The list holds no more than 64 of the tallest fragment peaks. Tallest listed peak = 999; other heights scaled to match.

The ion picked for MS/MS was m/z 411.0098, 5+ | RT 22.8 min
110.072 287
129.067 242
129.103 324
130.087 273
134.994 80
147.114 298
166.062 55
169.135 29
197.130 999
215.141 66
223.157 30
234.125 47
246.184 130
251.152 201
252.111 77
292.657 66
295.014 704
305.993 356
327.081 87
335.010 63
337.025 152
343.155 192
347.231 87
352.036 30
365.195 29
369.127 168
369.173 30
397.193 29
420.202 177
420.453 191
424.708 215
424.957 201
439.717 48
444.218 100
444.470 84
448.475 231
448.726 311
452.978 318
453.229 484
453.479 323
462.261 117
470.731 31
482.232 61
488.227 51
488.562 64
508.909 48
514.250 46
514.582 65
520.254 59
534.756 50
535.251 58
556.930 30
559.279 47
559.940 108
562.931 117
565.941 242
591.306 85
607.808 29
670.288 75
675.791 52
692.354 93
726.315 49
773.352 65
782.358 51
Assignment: EILHNTEKEQHTEDTVK
Estimated probability: 0.99
Molecular formula: C86H139N25O33 | Monoisotopic mass: 2049.9967 Da | Taxon: Homo sapiens
Annotated peaks:
110.072  imm(H)
129.103  y(1)-18
130.087  y(1)-17
147.114  y(1)
215.141  a(2)
246.184  y(2)
347.231  y(3)
365.195  int. LHN
462.261  y(4)
470.731  y(8)-17^2
520.254  y(13)^3
534.756  y(9)-18^2
535.251  y(9)-17^2
565.941  y(14)^3
591.306  y(5)
607.808  y(10)^2
692.354  y(6)

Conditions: The biological material was derived from Homo sapiens. The digesting enzyme was trypsin. Tandem mass spectra were obtained by HCD.